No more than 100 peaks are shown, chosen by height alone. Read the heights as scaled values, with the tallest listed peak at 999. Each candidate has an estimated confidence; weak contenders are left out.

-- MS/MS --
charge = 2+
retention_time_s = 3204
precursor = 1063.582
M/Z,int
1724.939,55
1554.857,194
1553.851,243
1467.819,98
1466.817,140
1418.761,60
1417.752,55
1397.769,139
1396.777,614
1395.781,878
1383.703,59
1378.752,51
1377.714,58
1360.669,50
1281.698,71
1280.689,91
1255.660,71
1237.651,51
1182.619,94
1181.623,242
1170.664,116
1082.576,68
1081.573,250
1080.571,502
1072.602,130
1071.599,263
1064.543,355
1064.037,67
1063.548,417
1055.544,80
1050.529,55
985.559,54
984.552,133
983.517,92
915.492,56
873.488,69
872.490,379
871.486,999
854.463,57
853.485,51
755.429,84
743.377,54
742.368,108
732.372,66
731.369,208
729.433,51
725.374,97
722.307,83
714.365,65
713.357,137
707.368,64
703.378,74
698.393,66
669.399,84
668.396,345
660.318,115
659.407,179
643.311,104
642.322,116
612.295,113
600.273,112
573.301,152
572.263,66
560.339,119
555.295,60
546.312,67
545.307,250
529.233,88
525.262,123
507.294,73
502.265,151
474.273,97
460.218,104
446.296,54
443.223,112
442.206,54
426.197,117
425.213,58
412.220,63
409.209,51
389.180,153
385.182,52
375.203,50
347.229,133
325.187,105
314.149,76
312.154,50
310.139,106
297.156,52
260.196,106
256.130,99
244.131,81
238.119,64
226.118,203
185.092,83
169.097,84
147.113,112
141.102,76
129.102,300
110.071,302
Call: APSFGISAPQVSIPDVNVSLK, near certain, 99%
Theoretical neutral mass: 2125.1419 Da; Cleavages seen: 15 of 20; Species: Bos taurus; Precursor neutral mass: 2125.149 Da; Order not fixed by the main ion series: A1-P2, F4-G5, P9-Q10, S12-I13, P14-D15
Assigned peaks:
| m/z | ion |
|---|---|
| 129.102 | y(1)-18 |
| 141.102 | a(2) |
| 147.113 | y(1) |
| 169.097 | b(2) |
| 185.092 | int(PS) |
| 226.118 | int(PQ) |
| 238.119 | b(3)-18 |
| 256.130 | b(3) |
| 260.196 | y(2) |
| 297.156 | int(APQ) |
| 312.154 | int(PDV) |
| 325.187 | int(PQV) |
| 347.229 | y(3) |
| 385.182 | b(4)-18 |
| 389.180 | int(PSFG) |
| 412.220 | int(PQVS) |
| 426.197 | int(PDVN) |
| 442.206 | b(5)-18 |
| 446.296 | y(4) |
| 460.218 | b(5) |
| 502.265 | int(PSFGI) |
| 525.262 | int(PDVNV) |
| 545.307 | a(6) |
| 546.312 | a(6) isotope |
| 555.295 | b(6)-18 |
| 560.339 | y(5) |
| 573.301 | b(6) |
| 612.295 | int(PDVNVS) |
| 642.322 | b(7)-18 |
| 659.407 | y(6) |
| 698.393 | y(13)(2+) |
| 703.378 | a(8) |
| 713.357 | b(8)-18 |
| 714.365 | b(8)-18 isotope |
| 731.369 | b(8) |
| 732.372 | b(8) isotope |
| 854.463 | y(8)-17 |
| 871.486 | y(8) |
| 872.490 | y(8) isotope |
| 873.488 | y(8) 2nd isotope |
| 1055.544 | b(11) |
| 1071.599 | y(10) |
| 1072.602 | y(10) isotope |
| 1170.664 | y(11) |
| 1237.651 | b(13)-18 |
| 1255.660 | b(13) |
| 1378.752 | y(13)-17 |
| 1395.781 | y(13) |
| 1396.777 | y(13) isotope |
| 1397.769 | y(13) 2nd isotope |
| 1466.817 | y(14) |
| 1467.819 | y(14) isotope |
| 1553.851 | y(15) |
| 1554.857 | y(15) isotope |
Further peaks fit a co-eluting peptide: ADKQEAVFENLDKPGETQVISYEMLHVTPPMSPPDVLK [z=4] - b(4) 443.223, b(5) 572.263, y(6) 668.396, b(7) 742.368, y(7) 755.429, y(9) 983.517, y(10) 1080.571, y(11) 1181.623, y(12) 1280.689, y(13) 1417.752

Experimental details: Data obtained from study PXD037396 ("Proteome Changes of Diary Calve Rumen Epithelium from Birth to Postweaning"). Species sampled: Bos taurus. Sample conditions: strain: Holstein; material: rumen epithelium. Digestion: trypsin. Acquired on Q Exactive HF with HCD.